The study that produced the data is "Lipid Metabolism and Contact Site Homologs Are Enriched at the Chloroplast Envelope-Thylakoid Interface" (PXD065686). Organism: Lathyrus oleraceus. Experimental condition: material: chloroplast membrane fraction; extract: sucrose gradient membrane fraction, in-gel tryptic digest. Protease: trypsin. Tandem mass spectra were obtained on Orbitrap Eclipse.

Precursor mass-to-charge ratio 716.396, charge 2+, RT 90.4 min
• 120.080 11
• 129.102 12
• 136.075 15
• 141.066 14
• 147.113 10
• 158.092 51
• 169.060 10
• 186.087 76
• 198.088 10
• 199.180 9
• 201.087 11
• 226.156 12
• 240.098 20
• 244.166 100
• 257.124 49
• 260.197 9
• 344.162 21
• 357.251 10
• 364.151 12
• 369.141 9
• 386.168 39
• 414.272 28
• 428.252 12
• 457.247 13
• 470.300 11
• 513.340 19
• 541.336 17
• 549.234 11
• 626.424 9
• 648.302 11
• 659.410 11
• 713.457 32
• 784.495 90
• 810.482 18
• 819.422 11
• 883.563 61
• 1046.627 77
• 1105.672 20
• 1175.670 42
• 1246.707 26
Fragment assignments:
- y1-18, 129.102
- Imm-Y, 136.075
- y1, 147.113
- a2, 158.092
- b2-17, 169.060
- b2, 186.087
- internal AE, 201.087
- y2-18, 226.156
- b3-17, 240.098
- y2, 244.166
- b3, 257.124
- y3, 357.251
- internal AEY, 364.151
- b4-17, 369.141
- b4, 386.168
- y4, 414.272
- y5, 513.340
- b5, 549.234
- y6, 626.424
- b6, 648.302
- y7, 713.457
- y8, 784.495
- y9, 883.563
- y10, 1046.627
- y11, 1175.670
- y12, 1246.707
Putative IDs:
1) NAAEYVASLVGIPK (99%)
Matched intensity: 82%
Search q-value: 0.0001
From protein: Polyamine N-acetyltransferase 1 (KIW84_072501, A0A9D4VMG0)
Residues: 753-766
Neutral mass: 1430.777 Da